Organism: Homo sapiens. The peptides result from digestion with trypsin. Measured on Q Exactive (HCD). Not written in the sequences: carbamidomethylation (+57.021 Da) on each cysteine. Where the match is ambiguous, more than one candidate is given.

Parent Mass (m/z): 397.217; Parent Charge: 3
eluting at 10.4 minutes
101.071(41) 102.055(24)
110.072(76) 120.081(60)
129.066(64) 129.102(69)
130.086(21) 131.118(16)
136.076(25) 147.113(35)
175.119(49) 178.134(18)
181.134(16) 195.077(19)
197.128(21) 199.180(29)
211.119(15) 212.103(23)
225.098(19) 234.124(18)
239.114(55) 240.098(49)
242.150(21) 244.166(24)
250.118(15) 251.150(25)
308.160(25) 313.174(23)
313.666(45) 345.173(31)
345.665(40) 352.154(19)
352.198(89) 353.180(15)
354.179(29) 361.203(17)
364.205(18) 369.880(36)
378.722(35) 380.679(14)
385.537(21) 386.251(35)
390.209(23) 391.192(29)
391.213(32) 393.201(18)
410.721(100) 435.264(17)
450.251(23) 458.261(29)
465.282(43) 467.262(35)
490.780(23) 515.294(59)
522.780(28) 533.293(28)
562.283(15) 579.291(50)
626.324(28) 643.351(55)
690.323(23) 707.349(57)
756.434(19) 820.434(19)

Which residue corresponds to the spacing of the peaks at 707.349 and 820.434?
Observed 113.085, residue mass 113.084, matched to leucine or isoleucine (L/I).

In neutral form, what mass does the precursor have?
1188.629 Da, calculated as (m/z − 1.00728) × 3.

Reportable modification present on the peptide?
Yes, it is modified: oxidation on M7.

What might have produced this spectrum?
{"QQILQEM[Oxidation]RK": "99%"}

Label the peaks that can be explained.
147.113 → y1
450.251 → y3
579.291 → y4
707.349 → y5
354.179 → y5++
820.434 → y6
410.721 → y6++
467.262 → y7++
129.102 → y1-H2O
130.086 → y1-NH3
386.251 → y3-CH4SO
515.294 → y4-CH4SO
643.351 → y5-CH4SO
690.323 → y5-NH3
345.173 → y5-H2O++
345.665 → y5-NH3++
756.434 → y6-CH4SO
378.722 → y6-CH4SO++
435.264 → y7-CH4SO++
458.261 → y7-H2O++
522.780 → y8-NH3++
239.114 → b2-H2O
240.098 → b2-NH3
352.198 → b3-H2O
353.180 → b3-NH3
465.282 → b4-H2O
101.071 → a1
391.213 → precursor-H2O+++
242.150 → int QI
102.055 → imm(E)

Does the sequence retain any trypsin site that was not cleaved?
After R8; 1 in total.

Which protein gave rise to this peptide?
LIM domain only protein 7 (LMO7, Q8WWI1), residues 1468 to 1476.

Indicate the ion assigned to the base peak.
The signal at m/z 410.721 is annotated y6++: the last 6 residues (LQEMRK), charge 2+.